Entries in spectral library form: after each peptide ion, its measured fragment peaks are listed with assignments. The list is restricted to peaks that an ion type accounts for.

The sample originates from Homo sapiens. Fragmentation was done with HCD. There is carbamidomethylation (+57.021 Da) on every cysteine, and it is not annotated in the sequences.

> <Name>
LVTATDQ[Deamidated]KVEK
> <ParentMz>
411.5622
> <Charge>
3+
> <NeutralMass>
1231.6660
129.102 | 264 <y1-H2O+>
130.086 | 148 <y1-NH3+>
145.097 | 587 <internal TA-CO>
147.113 | 186 <y1+>
173.092 | 292 <internal TA>
173.128 | 52 <internal VT-CO>
183.113 | 40 <internal VT-H2O>
185.165 | 999 <a2+>
201.123 | 53 <internal VT>
213.159 | 189 <b2+>
217.081 | 73 <internal TD>
258.144 | 128 <y2-H2O+>
276.155 | 44 <y2+>
307.678 | 133 <y5-H2O++>
316.683 | 32 <y5++>
346.124 | 50 <internal TDQ[Deamidated]>
357.214 | 50 <y3-H2O+>
374.197 | 35 <y6++>
375.224 | 115 <y3+>
415.715 | 107 <y7-H2O++>
424.721 | 249 <y7++>
451.234 | 57 <y8-H2O++>
460.239 | 95 <y8++>
472.240 | 42 <internal DQ[Deamidated]KV>
501.757 | 138 <y9-H2O++>
503.318 | 128 <y4+>
510.765 | 182 <y9++>
551.293 | 27 <y10-H2O++>
560.298 | 29 <y10++>
614.349 | 61 <y5-H2O+>
632.359 | 193 <y5+>
747.386 | 186 <y6+>
830.425 | 48 <y7-H2O+>
848.435 | 414 <y7+>
919.475 | 92 <y8+>
//
Conf.: 99%

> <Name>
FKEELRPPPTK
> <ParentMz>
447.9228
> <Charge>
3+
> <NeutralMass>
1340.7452
120.081 | 639 <Imm-F>
129.102 | 999 <y1-H2O+>
130.086 | 180 <y1-NH3+>
147.113 | 199 <y1+>
259.144 | 30 <b2-NH3+>
276.170 | 92 <b2+>
393.222 | 63 <b6-H2O++>
399.233 | 65 <internal ELR>
402.225 | 56 <b6++>
404.756 | 169 <y7++>
441.919 | 60 <prec-H2O+++>
442.262 | 89 <y4+>
450.753 | 153 <b7++>
499.277 | 132 <b8++>
524.795 | 227 <y9-H2O++>
528.277 | 197 <internal EELR>
533.798 | 663 <y9++>
539.318 | 212 <y5+>
589.334 | 80 <y10-NH3++>
597.846 | 373 <y10++>
695.424 | 29 <y6+>
937.534 | 70 <y8+>
//
Conf.: 99%

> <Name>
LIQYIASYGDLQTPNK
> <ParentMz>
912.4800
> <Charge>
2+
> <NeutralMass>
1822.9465
136.076 | 244 <Imm-Y>
199.181 | 315 <a2+>
227.176 | 401 <b2+>
355.234 | 874 <b3+>
358.209 | 336 <y3+>
459.261 | 340 <y4+>
518.299 | 367 <b4+>
700.399 | 257 <y6+>
872.454 | 693 <y8+>
1035.506 | 633 <y9+>
1122.547 | 999 <y10+>
//
Conf.: 90%

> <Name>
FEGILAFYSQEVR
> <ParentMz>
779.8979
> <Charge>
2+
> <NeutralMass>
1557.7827
120.081 | 421 <Imm-F>
136.075 | 335 <Imm-Y>
175.119 | 185 <y1+>
249.122 | 309 <a2+>
274.186 | 73 <y2+>
277.117 | 388 <b2+>
284.196 | 109 <internal GIL>
300.153 | 97 <internal EGI>
334.139 | 731 <b3+>
419.229 | 309 <a4+>
447.221 | 95 <b4+>
618.317 | 169 <y5+>
928.448 | 635 <y7+>
981.484 | 98 <y8-H2O+>
999.485 | 999 <y8+>
1112.567 | 972 <y9+>
1282.674 | 355 <y11+>
//
Conf.: 99%

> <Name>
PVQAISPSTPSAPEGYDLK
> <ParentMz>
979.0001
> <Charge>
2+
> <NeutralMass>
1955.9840
129.102 | 21 <y1-H2O+>
130.086 | 26 <y1-NH3+>
147.113 | 24 <y1+>
169.133 | 171 <a2+>
185.092 | 21 <internal SP>
197.129 | 129 <b2+>
200.103 | 109 <internal QA>
256.128 | 25 <internal PSA>
260.197 | 33 <y2+>
297.191 | 24 <a3+>
299.170 | 36 <internal VQA>
313.187 | 138 <internal QAI>
325.187 | 569 <b3+>
368.232 | 44 <a4+>
375.225 | 95 <y3+>
383.194 | 32 <internal PSTP>
396.224 | 999 <b4+>
400.218 | 52 <internal QAIS>
481.315 | 166 <a5+>
509.309 | 317 <b5+>
562.213 | 117 <internal PEGYD>
568.345 | 37 <a6+>
578.329 | 51 <b6-H2O+>
595.307 | 111 <y5+>
596.340 | 304 <b6+>
821.406 | 408 <y7+>
881.464 | 94 <b9+>
1076.524 | 402 <y10+>
1177.576 | 44 <y11+>
1264.611 | 96 <y12+>
1361.653 | 650 <y13+>
1448.687 | 668 <y14+>
1561.768 | 164 <y15+>
1632.826 | 91 <y16+>
//
Conf.: 99%

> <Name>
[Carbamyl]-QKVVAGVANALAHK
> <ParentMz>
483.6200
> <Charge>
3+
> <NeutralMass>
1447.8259
101.071 | 82 <Imm-Q>
110.072 | 579 <Imm-H>
129.102 | 607 <y1-H2O+>
130.087 | 110 <y1-NH3+>
143.118 | 175 <internal VA-CO>
147.113 | 199 <y1+>
157.097 | 110 <internal GV>
158.093 | 79 <internal AN-CO>
171.113 | 131 <internal VA>
171.149 | 999 <internal VV-CO>
186.087 | 215 <internal AN>
199.144 | 348 <internal VV>
209.103 | 228 <internal AH>
228.134 | 388 <internal VAG>
257.124 | 144 <internal ANA>
266.161 | 290 <y2-H2O+>
283.139 | 210 <b2-NH3+>
284.171 | 388 <y2+>
299.172 | 146 <internal NAL>
300.167 | 91 <b2+>
322.188 | 87 <internal LAH>
355.209 | 241 <y3+>
362.711 | 78 <y7++>
382.208 | 192 <b3-NH3+>
399.234 | 121 <b3+>
468.294 | 169 <y4+>
476.274 | 69 <y10++>
481.279 | 105 <b4-NH3+>
498.305 | 126 <b4+>
539.331 | 215 <y5+>
552.315 | 75 <b5-NH3+>
608.353 | 276 <b6-H2O+>
609.341 | 208 <b6-NH3+>
626.360 | 220 <b6+>
636.348 | 118 <y6-NH3+>
653.373 | 284 <y6+>
724.409 | 365 <y7+>
//
Conf.: 90%